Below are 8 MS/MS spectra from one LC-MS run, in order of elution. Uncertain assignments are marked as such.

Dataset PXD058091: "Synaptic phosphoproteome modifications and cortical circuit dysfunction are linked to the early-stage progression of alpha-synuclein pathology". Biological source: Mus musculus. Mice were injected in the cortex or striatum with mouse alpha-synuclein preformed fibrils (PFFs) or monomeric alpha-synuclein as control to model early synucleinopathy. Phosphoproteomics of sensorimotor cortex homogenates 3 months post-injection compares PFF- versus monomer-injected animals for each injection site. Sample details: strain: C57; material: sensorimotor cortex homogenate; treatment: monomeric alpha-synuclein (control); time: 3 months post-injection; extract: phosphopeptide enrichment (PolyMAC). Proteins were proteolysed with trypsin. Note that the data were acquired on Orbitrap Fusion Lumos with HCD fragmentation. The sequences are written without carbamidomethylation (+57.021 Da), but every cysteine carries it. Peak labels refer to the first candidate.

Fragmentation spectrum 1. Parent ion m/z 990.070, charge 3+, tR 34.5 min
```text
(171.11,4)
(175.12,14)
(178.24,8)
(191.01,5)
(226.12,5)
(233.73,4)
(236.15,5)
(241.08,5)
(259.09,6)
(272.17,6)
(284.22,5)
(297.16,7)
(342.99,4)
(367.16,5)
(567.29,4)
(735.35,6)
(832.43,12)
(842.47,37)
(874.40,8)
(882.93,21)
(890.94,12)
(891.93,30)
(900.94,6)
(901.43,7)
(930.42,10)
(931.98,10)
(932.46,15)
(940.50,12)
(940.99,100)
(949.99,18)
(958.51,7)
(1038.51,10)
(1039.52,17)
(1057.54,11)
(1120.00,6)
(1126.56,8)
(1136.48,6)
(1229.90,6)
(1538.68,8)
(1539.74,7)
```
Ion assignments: none
Peptide call: no confident match

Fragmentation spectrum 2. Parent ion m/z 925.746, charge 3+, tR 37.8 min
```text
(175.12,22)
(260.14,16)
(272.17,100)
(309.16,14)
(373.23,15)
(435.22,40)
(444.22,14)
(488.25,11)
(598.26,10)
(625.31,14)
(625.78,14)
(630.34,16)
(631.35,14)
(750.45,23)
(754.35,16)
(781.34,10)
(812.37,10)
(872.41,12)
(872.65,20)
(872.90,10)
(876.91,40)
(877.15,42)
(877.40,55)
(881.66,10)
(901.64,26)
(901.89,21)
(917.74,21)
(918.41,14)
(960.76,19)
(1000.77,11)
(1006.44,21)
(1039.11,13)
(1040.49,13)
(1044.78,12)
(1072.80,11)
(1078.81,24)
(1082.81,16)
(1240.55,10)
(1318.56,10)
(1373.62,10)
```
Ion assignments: none
Peptide call: no confident match

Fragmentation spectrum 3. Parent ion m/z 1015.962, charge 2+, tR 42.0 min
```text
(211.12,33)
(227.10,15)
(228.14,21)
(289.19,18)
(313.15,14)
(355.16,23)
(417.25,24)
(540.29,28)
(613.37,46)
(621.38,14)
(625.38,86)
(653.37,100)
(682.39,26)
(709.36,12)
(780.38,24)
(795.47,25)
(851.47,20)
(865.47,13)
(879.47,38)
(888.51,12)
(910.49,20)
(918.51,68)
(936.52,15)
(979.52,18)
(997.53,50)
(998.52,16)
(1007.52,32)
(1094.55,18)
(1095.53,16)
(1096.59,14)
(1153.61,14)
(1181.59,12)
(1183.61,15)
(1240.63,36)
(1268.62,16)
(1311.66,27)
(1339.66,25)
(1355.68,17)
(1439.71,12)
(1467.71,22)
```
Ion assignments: none
Peptide call: unidentified

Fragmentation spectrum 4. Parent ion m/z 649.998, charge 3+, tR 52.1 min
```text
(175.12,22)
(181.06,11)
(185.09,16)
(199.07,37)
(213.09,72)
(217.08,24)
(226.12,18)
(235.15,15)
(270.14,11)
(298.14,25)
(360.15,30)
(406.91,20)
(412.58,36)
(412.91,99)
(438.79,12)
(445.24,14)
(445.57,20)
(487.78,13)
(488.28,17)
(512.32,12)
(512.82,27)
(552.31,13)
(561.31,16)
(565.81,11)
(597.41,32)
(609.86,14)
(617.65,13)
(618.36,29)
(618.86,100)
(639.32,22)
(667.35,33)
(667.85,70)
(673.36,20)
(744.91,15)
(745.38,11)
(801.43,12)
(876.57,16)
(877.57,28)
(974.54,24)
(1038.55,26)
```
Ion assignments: none
Peptide call: no peptide assigned

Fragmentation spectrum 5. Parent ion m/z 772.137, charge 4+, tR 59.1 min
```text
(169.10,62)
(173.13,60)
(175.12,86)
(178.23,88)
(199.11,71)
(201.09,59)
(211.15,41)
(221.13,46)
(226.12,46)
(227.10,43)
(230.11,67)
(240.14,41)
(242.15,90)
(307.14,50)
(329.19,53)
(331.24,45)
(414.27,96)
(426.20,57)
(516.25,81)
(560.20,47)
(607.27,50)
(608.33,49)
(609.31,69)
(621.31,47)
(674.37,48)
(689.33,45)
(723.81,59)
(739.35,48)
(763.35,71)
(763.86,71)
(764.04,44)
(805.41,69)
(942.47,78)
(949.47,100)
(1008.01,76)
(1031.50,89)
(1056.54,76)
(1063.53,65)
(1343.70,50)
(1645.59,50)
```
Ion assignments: none
Peptide call: unassigned

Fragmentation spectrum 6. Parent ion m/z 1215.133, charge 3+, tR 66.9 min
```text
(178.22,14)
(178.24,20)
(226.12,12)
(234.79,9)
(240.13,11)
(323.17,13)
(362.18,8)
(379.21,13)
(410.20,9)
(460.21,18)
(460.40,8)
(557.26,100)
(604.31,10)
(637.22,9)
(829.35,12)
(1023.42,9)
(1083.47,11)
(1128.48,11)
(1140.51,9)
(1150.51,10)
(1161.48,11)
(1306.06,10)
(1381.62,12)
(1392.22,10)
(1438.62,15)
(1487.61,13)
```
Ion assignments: none
Peptide call: no confident match

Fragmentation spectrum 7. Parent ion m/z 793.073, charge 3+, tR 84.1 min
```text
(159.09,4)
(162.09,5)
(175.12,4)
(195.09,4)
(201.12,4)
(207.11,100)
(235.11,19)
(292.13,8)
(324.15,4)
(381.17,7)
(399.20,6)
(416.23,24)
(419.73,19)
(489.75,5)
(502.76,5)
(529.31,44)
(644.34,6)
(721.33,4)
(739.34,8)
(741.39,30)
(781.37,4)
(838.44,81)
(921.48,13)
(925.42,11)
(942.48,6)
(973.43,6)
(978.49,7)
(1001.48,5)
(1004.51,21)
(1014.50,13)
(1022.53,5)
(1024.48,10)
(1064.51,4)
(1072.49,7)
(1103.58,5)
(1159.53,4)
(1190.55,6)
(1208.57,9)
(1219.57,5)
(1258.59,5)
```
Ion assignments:
| m/z | ion |
|---|---|
| 159.09 | imm W |
| 175.12 | y1+ |
| 419.73 | y8++ |
| 529.31 | y5+ |
| 644.34 | y6+ |
| 741.39 | y7+ |
| 838.44 | y8+ |
Peptide call: (-17.03)-QSLLWGEPARPPSHPPDSPLGR
Confidence in the match: unlikely
Other candidates: (-17.03)-QSLLWGEPARPPSPHPDSPLGR (unlikely); VPYPGMVNREVLDQVERGYR (unlikely)

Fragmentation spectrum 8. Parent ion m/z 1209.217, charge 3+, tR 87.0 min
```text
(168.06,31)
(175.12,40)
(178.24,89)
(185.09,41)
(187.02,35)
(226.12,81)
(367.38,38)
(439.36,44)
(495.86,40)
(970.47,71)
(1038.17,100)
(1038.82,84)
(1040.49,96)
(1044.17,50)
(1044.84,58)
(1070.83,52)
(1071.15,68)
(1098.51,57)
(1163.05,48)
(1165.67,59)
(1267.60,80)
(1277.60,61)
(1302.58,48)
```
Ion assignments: none
Peptide call: unknown